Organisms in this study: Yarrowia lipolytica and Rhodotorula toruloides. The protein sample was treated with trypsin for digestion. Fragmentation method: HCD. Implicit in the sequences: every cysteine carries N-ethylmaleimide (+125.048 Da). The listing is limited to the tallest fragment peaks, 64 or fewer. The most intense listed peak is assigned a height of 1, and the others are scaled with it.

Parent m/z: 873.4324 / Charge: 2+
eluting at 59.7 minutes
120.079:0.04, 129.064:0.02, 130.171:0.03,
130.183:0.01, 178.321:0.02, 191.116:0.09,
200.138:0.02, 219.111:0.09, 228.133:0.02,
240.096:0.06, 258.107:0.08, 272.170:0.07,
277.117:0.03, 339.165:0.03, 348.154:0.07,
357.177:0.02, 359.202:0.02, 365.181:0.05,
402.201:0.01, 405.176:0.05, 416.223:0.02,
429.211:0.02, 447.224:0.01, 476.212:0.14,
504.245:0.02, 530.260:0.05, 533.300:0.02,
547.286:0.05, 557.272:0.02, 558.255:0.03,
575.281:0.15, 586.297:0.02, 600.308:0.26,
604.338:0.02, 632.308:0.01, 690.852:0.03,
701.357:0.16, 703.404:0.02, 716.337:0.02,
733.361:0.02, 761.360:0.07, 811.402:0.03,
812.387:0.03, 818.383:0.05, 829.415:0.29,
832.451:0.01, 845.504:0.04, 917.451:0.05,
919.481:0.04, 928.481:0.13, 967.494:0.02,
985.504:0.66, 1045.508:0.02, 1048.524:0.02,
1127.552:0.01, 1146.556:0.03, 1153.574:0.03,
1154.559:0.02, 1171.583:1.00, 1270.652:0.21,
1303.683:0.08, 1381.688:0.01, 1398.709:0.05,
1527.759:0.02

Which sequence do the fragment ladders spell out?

Precursor record: m/z 873.4324 | charge 2+ | neutral mass 1744.850 Da.

y series, read from the C-terminus, starting from water plus a proton (19.018):
y2 272.170: +253.152 = a mass that would fit P + R
y3 359.202: +87.032 = S
y4 416.223: +57.021 = G
y6 600.308: +184.085 = a mass that would fit P + S
y7 701.357: +101.049 = T
y8 829.415: +128.058 = Q
y9 928.481: +99.066 = V
y10 985.504: +57.023 = G
y11 1171.583: +186.079 = W
y12 1270.652: +99.069 = V
y13 1398.709: +128.057 = Q
y14 1527.759: +129.050 = E
Gap between the last y ion and the whole peptide (MH+): 218.10 = a mass that would fit A + F

b ladder (N-terminus first), start = proton (1.007):
b2 219.111: +218.104 = a mass that would fit A + F
b3 348.154: +129.043 = E
b4 476.212: +128.058 = Q
b5 575.281: +99.069 = V
b6 761.360: +186.079 = W
b7 818.383: +57.023 = G
b8 917.451: +99.068 = V
b9 1045.508: +128.057 = Q
b10 1146.556: +101.048 = T

So far the sequence reads [218.104 Da]EQVWGVQT[184.085 Da]GS[253.152 Da], with masses in place of the unread parts.

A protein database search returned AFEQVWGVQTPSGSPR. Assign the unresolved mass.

- AF: calculated 218.106, observed 218.104
- PS: calculated 184.085, observed 184.085
- PR: calculated 253.154, observed 253.152
Whole peptide: calculated 1744.853 Da, measured 1744.850.

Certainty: firm
Peak identities:
mz,ion
120.079,Imm-F
191.116,a_2
200.138,QV-CO internal
219.111,b_2
228.133,QV internal
240.096,EQ-H2O internal
258.107,EQ internal
272.170,y_2
277.117,FE internal
339.165,EQV-H2O internal
348.154,b_3
357.177,EQV internal
359.202,y_3
405.176,FEQ internal
416.223,y_4
476.212,b_4
504.245,FEQV internal
547.286,a_5
557.272,b_5-H2O
558.255,b_5-NH3
575.281,b_5
586.297,y_11²⁺
600.308,y_6
690.852,y_13-H2O²⁺
701.357,y_7
733.361,a_6
761.360,b_6
811.402,y_8-H2O
812.387,y_8-NH3
818.383,b_7
829.415,y_8
917.451,b_8
928.481,y_9
967.494,y_10-H2O
985.504,y_10
1045.508,b_9
1146.556,b_10
1153.574,y_11-H2O
1154.559,y_11-NH3
1171.583,y_11
1270.652,y_12
1381.688,y_13-NH3
1398.709,y_13
1527.759,y_14